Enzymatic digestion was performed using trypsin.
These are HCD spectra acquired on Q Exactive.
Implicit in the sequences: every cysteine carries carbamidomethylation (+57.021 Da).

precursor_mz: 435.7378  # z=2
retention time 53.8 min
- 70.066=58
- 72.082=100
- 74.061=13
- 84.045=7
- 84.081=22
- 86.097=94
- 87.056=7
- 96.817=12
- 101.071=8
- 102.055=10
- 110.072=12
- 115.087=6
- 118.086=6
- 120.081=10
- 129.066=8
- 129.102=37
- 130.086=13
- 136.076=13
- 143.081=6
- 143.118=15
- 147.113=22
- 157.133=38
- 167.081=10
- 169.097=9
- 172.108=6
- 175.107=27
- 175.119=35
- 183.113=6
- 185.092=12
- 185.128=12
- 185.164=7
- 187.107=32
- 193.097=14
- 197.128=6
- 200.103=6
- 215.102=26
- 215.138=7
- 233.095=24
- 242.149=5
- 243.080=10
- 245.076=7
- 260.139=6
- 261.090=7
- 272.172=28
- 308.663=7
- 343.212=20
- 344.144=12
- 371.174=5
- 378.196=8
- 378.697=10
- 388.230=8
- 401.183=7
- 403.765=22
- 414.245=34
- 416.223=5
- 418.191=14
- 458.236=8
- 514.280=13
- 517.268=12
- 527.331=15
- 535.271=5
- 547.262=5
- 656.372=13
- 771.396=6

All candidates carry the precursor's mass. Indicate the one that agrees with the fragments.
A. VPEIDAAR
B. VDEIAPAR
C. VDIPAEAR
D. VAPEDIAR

Best fit: B
Looking at matched b and y ions, we get 3 for A, 8 for B, 4 for C and 2 for D.

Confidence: 99%
Ion assignments:
- P immonium, 70.07
- V immonium, 72.08
- E-H2O immonium, 84.05
- L/I immonium, 86.10
- E immonium, 102.06
- IA-CO internal, 157.13
- AP internal, 169.10
- y1, 175.12
- IA internal, 185.13
- a2, 187.11
- b2, 215.10
- DE internal, 245.08
- y3, 343.21
- b3, 344.14
- y4, 414.25
- y5, 527.33
- y6, 656.37
- y7, 771.40